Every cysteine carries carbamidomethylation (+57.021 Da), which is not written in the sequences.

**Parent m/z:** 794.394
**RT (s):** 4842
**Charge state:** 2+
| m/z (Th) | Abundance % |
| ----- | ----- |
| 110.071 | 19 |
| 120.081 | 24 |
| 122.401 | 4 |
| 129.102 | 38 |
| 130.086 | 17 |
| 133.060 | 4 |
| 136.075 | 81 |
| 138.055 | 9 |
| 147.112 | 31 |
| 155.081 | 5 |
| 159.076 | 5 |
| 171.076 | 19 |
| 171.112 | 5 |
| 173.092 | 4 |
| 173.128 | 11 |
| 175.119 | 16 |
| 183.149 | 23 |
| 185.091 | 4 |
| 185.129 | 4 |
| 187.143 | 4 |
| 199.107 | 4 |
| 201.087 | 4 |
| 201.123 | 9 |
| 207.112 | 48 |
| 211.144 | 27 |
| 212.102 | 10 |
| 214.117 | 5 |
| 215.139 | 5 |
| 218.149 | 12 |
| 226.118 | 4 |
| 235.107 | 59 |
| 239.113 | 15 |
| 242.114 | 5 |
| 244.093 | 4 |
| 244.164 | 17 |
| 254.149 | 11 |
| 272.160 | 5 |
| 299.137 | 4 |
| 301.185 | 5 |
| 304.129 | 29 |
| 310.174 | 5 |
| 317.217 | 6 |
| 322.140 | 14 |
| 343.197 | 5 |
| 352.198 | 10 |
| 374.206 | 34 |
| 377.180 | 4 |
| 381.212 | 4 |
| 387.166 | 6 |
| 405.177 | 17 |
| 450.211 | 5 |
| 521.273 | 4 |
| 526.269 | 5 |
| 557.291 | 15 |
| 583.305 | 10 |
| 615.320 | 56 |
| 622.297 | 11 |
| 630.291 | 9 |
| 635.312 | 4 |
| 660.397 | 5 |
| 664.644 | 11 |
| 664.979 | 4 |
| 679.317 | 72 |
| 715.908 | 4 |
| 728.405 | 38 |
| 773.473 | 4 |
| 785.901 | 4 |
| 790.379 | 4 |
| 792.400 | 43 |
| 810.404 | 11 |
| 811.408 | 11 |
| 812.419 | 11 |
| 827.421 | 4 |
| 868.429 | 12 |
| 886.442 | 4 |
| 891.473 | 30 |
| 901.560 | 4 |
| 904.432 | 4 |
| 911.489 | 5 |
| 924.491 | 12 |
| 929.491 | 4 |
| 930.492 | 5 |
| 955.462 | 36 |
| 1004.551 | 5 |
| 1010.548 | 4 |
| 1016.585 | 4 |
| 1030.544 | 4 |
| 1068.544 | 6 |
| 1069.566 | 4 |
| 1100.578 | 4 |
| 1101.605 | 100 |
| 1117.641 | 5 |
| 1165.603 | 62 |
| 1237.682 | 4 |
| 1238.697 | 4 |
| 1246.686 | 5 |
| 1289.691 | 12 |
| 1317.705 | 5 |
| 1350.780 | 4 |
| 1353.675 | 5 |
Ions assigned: 136.075 [imm(Y)], 155.081 [int(AT-H2O)], 171.112 [int(LG)], 173.092 [int(AT)], 175.119 [y1], 183.149 [int(PL-CO)], 199.107 [int(TP)], 207.112 [a2], 211.144 [int(PL)], 235.107 [b2], 304.129 [b3-H2O], 322.140 [b3], 374.206 [int(PLY)], 405.177 [b4-H2O], 450.211 [y4], 526.269 [y10-NH3++], 583.305 [y11++], 615.320 [b6-H2O], 622.297 [y6], 679.317 [y7], 728.405 [y8-CH4SO], 792.400 [y8], 955.462 [y9], 1004.551 [y10-CH4SO], 1068.544 [y10], 1101.605 [y11-CH4SO], 1165.603 [y11], 1353.675 [y13]
Suggested sequence: YASTPLYLGATAGM(+15.99)R - near certain, 99%
Modifications: oxidation on M14 | Share of listed intensity explained: 58% | Bond coverage: 10 of 14 | Source protein: Ectonucleoside triphosphate diphosphohydrolase 2 (Entpd2, O55026) | Residues: 112-126 | Protein's organism: Mus musculus | Order not fixed by the main ion series: Y1-A2, A10-T11, A12-M14
Likely co-fragmented peptide: ASLAETDKITLEVAK/2 at m/z 794.95, with 147.112 [y1], 159.076 [b2], 218.149 [y2], 272.160 [b3], 317.217 [y3], 343.197 [b4], 773.473 [y7], 929.491 [b9], 1030.544 [b10], 1117.641 [y10], 1246.686 [y11]

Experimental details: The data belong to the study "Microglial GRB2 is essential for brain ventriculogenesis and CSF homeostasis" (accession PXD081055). The biological material was derived from Mus musculus. The sample: material: whole brain; genotype: wild type (Grb2 fl/fl control). Protease for the digest: trypsin. Acquired on Q Exactive Plus with HCD.